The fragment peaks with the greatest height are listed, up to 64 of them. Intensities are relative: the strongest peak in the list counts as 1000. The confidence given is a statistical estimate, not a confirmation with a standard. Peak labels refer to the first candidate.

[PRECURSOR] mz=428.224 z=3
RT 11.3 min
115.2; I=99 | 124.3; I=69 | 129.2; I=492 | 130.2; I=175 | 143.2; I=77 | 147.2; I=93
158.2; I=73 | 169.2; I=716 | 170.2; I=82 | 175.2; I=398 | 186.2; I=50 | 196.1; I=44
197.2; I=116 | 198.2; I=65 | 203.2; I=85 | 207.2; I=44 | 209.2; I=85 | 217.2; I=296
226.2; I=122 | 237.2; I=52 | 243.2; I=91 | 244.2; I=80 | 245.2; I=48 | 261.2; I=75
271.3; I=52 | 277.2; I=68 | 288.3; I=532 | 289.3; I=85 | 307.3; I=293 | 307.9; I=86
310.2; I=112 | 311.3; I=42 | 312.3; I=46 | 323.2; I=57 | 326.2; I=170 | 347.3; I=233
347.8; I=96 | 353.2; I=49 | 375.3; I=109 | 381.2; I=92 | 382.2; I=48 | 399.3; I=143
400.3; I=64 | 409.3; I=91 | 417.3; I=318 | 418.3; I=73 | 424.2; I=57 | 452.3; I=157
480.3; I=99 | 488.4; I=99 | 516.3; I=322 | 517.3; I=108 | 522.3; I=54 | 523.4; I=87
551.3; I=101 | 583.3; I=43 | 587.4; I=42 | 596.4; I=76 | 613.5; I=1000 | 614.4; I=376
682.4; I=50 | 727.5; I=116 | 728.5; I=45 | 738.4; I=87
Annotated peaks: 147.2 [y1+ +K], 261.2 [y2+ +N], 375.3 [y3+ +N], 488.4 [y4+ +I], 587.4 [y5+ +V], 129.2 [y1-H2O+], 243.2 [y2-H2O+], 217.2 [a2+], 288.3 [a3+]
Proposed peptide: IMAAGDHVINNK - probable, 90%
Mods: none; Elemental formula: C54H91N17O17S; Matched intensity: 20%; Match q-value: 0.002; Species: Apis mellifera; Observed mass: 1281.650 Da

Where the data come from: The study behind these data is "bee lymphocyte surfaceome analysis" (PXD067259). Sample organism: Apis mellifera. Digestion enzyme: trypsin. The mass spectrometer used was Orbitrap Exploris 240, with HCD as the fragmentation method. Expect fragment mass errors of up to 0.5 m/z.